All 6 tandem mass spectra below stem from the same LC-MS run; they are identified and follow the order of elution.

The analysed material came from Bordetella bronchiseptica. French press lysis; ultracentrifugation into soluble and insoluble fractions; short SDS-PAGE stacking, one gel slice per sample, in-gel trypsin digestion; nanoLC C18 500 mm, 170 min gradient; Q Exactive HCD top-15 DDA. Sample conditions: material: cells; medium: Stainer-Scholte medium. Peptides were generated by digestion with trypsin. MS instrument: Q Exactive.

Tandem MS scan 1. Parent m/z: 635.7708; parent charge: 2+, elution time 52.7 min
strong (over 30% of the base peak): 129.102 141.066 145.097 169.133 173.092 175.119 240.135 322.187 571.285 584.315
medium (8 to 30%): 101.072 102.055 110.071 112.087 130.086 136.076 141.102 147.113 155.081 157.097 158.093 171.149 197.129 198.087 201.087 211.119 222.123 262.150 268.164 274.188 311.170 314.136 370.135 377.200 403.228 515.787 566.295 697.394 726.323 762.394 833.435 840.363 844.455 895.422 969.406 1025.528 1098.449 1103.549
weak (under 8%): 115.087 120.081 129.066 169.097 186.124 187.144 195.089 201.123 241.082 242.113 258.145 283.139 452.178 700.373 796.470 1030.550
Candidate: TAEENC[+57.0215]YEVR
Confidence in the match: 99%
Formula: C51H79N15O21S | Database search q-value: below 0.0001 | Source protein: Ring hydroxylating beta subunit (L490_0272, A0ABR4R9H1) | Position in protein: 88-97 | Observed mass: 1269.527 Da | Residues the ladder does not order: T1-A2
Annotated peaks:
y1: 175.119
y2: 274.188
y3: 403.228
y4: 566.295
y5: 726.323
y6: 840.363
y7: 969.406
y8: 1098.449
b2: 173.092
y1-17: 158.093
b2-18: 155.081
a2: 145.097
imm E: 102.055
imm R-17: 112.087
imm Y: 136.076

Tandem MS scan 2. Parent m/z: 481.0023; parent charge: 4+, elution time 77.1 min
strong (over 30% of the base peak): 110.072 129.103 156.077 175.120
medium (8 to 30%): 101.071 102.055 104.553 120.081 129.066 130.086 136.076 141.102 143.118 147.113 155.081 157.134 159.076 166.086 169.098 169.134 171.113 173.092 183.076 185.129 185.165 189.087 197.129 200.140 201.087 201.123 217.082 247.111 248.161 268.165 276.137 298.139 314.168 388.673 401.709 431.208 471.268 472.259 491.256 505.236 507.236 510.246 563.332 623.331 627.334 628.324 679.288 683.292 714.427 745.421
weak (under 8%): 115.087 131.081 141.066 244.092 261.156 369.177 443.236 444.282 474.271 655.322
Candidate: EAIVAKPAEAGAADPVM[+15.9949]KH
Confidence in the match: 90%
Formula: C83H137N23O27S | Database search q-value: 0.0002 | Source protein: Lon protease (lon_2, A0ABR4R9Y2) | Position in protein: 799-817 | Observed mass: 1919.980 Da | Residues the ladder does not order: E1-A2, V4-K6, P7-D14, P15-V16, M17-K18
Annotated peaks:
y1: 156.077
y3: 431.208
y5: 627.334
y13(2+): 655.322
b2: 201.087
b3: 314.168
y5-64: 563.332
b2-18: 183.076
a1: 102.055
a2: 173.092
imm H: 110.072

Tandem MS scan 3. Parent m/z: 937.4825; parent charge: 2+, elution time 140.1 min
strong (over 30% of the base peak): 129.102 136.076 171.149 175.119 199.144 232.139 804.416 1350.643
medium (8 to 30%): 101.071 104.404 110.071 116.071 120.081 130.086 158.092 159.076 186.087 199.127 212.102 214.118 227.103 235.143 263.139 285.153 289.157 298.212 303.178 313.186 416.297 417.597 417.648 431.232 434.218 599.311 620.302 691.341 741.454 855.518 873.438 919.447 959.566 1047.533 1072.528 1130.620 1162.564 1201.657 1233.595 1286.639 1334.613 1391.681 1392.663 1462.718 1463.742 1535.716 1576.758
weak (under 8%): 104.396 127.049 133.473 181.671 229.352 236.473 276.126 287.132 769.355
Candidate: VVVNAGTADKDIAWMQR
Confidence in the match: 99%
Formula: C81H132N24O25S | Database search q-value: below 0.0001 | Source protein: Aminomethyltransferase (gcvT, Q7WP31) | Position in protein: 114-130 | Observed mass: 1872.950 Da | Residues the ladder does not order: G6-T7
Annotated peaks:
y1: 175.119
y2: 303.178
y3: 434.218
y4: 620.302
y5: 691.341
y6: 804.416
y7: 919.447
y8: 1047.533
y9: 1162.564
y10: 1233.595
y12: 1391.681
y13: 1462.718
y14: 1576.758
b2: 199.144
b3: 298.212
y1-17: 158.092
a2: 171.149
int GT: 159.076
int NA: 186.087
int VN: 214.118
int VNA: 285.153
int VVN: 313.186
imm Q: 101.071

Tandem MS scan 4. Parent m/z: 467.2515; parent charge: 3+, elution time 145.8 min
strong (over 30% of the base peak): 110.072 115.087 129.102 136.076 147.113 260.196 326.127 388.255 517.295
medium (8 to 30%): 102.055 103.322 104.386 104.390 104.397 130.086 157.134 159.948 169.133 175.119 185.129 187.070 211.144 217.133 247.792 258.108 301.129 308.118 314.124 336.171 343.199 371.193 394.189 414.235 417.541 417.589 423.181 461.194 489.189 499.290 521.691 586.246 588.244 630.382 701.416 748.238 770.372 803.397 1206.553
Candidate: GMHYPIALEGALK
Confidence in the match: 99%
Formula: C64H102N16O17S | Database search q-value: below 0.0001 | Source protein: Glutamine--fructose-6-phosphate aminotransferase [isomerizing] (glmS, Q7WE36) | Position in protein: 475-487 | Observed mass: 1398.733 Da | Residues the ladder does not order: G1-H3, G10-A11
Annotated peaks:
y1: 147.113
y2: 260.196
y4: 388.255
y5: 517.295
y6: 630.382
y7: 701.416
b3: 326.127
b4: 489.189
b5: 586.246
b7: 770.372
y1-18: 129.102
y1-17: 130.086
y5-18: 499.290
b3-18: 308.118
a4: 461.194
int IA-28: 157.134
int IA: 185.129
int EG: 187.070
int PI: 211.144
int EGA: 258.108
int HY: 301.129
int ALEG: 371.193
imm E: 102.055
imm H: 110.072
imm Y: 136.076

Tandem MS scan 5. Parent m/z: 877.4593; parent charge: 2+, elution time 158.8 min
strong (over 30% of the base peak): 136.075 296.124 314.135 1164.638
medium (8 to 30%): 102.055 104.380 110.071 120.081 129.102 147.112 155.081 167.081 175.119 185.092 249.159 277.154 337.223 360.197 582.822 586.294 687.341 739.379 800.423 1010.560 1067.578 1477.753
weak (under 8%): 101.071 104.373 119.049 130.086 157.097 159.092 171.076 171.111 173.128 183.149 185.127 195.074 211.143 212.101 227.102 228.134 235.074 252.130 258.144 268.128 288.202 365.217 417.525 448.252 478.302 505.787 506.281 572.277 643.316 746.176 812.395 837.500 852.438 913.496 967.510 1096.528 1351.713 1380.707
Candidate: YLPSEPGPILTPEGQR
Confidence in the match: 99%
Formula: C79H124N20O25 | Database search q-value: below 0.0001 | Source protein: tRNA-specific 2-thiouridylase MnmA (mnmA, Q7U387) | Position in protein: 219-234 | Observed mass: 1752.904 Da | Residues the ladder does not order: Y1-L2, S4-E5, P12-E13, G14-Q15
Annotated peaks:
y1: 175.119
y3: 360.197
y5: 586.294
y7: 800.423
y8: 913.496
y9: 1010.560
y9(2+): 505.787
y11: 1164.638
y11(2+): 582.822
y13: 1380.707
y14: 1477.753
y14(2+): 739.379
b2: 277.154
b6: 687.341
b10: 1067.578
y8-18(2+): 448.252
b5-18: 572.277
a2: 249.159
int PG: 155.081
int PS-28: 157.097
int PS-18: 167.081
int LP-28: 183.149
int PS: 185.092
int LP: 211.143
int EP: 227.102
int PSE-18: 296.124
int PSE: 314.135
int PGPI: 365.217
int PGPIL: 478.302
imm Q: 101.071
imm E: 102.055
imm Y: 136.075

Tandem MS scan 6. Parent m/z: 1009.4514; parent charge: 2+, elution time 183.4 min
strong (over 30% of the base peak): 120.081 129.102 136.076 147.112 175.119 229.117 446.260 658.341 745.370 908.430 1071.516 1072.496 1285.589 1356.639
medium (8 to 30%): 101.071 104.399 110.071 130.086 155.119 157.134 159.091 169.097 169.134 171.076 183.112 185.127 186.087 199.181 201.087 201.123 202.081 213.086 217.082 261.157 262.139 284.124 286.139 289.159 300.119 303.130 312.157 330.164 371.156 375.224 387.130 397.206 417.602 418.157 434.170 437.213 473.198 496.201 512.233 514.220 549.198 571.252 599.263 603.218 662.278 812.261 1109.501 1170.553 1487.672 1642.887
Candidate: IDTSNMADVYYSPDALDK
Confidence in the match: 99%
Formula: C87H132N20O33S | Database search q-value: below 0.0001 | Source protein: site-specific DNA-methyltransferase (adenine-specific) (BB0912, A0A0H3LJK0) | Position in protein: 485-502 | Observed mass: 2016.888 Da | Residues the ladder does not order: I1-D2, S4-N5, V9-Y10, P13-D14
Annotated peaks:
y1: 147.112
y2: 262.139
y3: 375.224
y4: 446.260
y6: 658.341
y7: 745.370
y8: 908.430
y10: 1170.553
y11: 1285.589
y12: 1356.639
y13: 1487.672
b2: 229.117
b3: 330.164
b6: 662.278
y1-18: 129.102
y1-17: 130.086
b3-18: 312.157
b5-17: 514.220
a2: 201.123
int AL-28: 157.134
int AL: 185.127
int SN: 202.081
int PD: 213.086
int DT: 217.082
int PDA: 284.124
int ADV: 286.139
int SPD: 300.119
int TSN: 303.130
int SPDA: 371.156
int PDAL: 397.206
int DTSN: 418.157
int TSNM: 434.170
int PDALD: 512.233
imm Y: 136.076